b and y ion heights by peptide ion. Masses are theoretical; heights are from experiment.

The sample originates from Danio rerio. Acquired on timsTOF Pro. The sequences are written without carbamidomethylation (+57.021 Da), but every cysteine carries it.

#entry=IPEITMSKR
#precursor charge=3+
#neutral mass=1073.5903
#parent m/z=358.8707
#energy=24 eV
MZ & Abund & label \\
303.214 & 106 & y2 \\
311.671 & 186 & y5++ \\
340.187 & 218 & b3 \\
368.213 & 138 & y6++ \\
390.246 & 609 & y3 \\
432.734 & 109 & y7++ \\
453.271 & 64 & b4 \\
481.260 & 245 & y8++ \\
521.286 & 708 & y4 \\
622.334 & 1000 & y5 \\
735.418 & 354 & y6 \\
864.461 & 279 & y7 \\

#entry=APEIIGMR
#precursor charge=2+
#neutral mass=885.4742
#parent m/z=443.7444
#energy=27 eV
MZ & Abund & label \\
298.140 & 124 & b3 \\
306.159 & 144 & y2 \\
363.181 & 386 & y3 \\
411.224 & 58 & b4 \\
476.265 & 611 & y4 \\
524.308 & 53 & b5 \\
589.349 & 707 & y5 \\
718.392 & 1000 & y6 \\
815.444 & 71 & y7 \\

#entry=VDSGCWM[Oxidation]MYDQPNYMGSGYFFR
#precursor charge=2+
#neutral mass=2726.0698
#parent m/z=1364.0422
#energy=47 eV
MZ & Abund & label \\
322.187 & 519 & y2 \\
469.256 & 389 & y3 \\
519.187 & 981 & b5 \\
632.319 & 204 & y4 \\
689.341 & 370 & y5 \\
776.373 & 1000 & y6 \\
833.394 & 593 & y7 \\
852.302 & 833 & b7 \\
964.435 & 204 & y8 \\
983.342 & 926 & b8 \\
1146.405 & 500 & b9 \\
1261.432 & 648 & b10 \\
1338.594 & 629 & y11 \\
1389.491 & 185 & b11 \\

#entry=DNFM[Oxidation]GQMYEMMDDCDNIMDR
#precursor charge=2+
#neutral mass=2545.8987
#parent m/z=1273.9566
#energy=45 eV
MZ & Abund & label \\
290.146 & 873 & y2 \\
377.146 & 673 & b3 \\
421.186 & 891 & y3 \\
524.181 & 382 & b4 \\
534.270 & 182 & y4 \\
581.202 & 327 & b5 \\
648.313 & 364 & y5 \\
709.261 & 691 & b6 \\
763.340 & 1000 & y6 \\
840.302 & 746 & b7 \\
923.371 & 182 & y7 \\
1003.365 & 200 & b8 \\
1038.398 & 455 & y8 \\
1132.407 & 873 & b9 \\
1153.425 & 345 & y9 \\
1263.448 & 764 & b10 \\
1284.465 & 182 & y10 \\
1415.506 & 200 & y11 \\

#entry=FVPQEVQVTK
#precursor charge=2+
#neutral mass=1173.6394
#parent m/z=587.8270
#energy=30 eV
MZ & Abund & label \\
248.160 & 247 & y2 \\
347.229 & 464 & y3 \\
472.255 & 361 & b4 \\
475.287 & 619 & y4 \\
574.356 & 186 & y5 \\
601.298 & 93 & b5 \\
703.398 & 1000 & y6 \\
831.457 & 639 & y7 \\
928.510 & 546 & y8 \\

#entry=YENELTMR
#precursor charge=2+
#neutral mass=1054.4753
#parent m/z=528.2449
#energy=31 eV
MZ & Abund & label \\
293.113 & 156 & b2 \\
306.159 & 317 & y2 \\
407.156 & 214 & b3 \\
407.207 & 477 & y3 \\
520.291 & 1000 & y4 \\
536.199 & 86 & b4 \\
649.334 & 486 & y5 \\
763.377 & 671 & y6 \\
892.419 & 486 & y7 \\

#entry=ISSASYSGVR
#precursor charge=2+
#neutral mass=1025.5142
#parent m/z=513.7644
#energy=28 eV
MZ & Abund & label \\
331.209 & 481 & y3 \\
418.241 & 988 & y4 \\
581.304 & 111 & y5 \\
668.336 & 1000 & y6 \\
739.373 & 296 & y7 \\
826.405 & 729 & y8 \\
913.437 & 444 & y9 \\

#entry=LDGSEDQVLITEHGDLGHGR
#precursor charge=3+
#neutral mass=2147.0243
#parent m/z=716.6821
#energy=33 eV
MZ & Abund & label \\
424.710 & 496 & y8++ \\
502.214 & 168 & b5 \\
539.305 & 203 & y5 \\
539.755 & 1000 & y10++ \\
596.297 & 363 & y11++ \\
652.839 & 779 & y12++ \\
711.353 & 593 & y7 \\
766.402 & 186 & y14++ \\
823.916 & 451 & y15++ \\
844.368 & 203 & b8 \\
890.423 & 203 & b17++ \\
931.953 & 372 & y17++ \\
957.452 & 274 & b9 \\
958.953 & 177 & b18++ \\
960.464 & 319 & y18++ \\
1017.977 & 274 & y19++ \\
1078.502 & 283 & y10 \\

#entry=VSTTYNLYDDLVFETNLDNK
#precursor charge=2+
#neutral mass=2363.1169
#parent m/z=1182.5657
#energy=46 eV
MZ & Abund & label \\
261.156 & 316 & y2 \\
376.183 & 877 & y3 \\
389.203 & 491 & b4 \\
489.267 & 719 & y4 \\
552.266 & 877 & b5 \\
603.310 & 368 & y5 \\
666.309 & 193 & b6 \\
704.357 & 1000 & y6 \\
779.393 & 333 & b7 \\
833.400 & 631 & y7 \\
942.457 & 386 & b8 \\
980.468 & 737 & y8 \\
1057.484 & 404 & b9 \\
1079.537 & 438 & y9 \\
1172.511 & 404 & b10 \\
1422.675 & 368 & y12 \\
1585.738 & 404 & y13 \\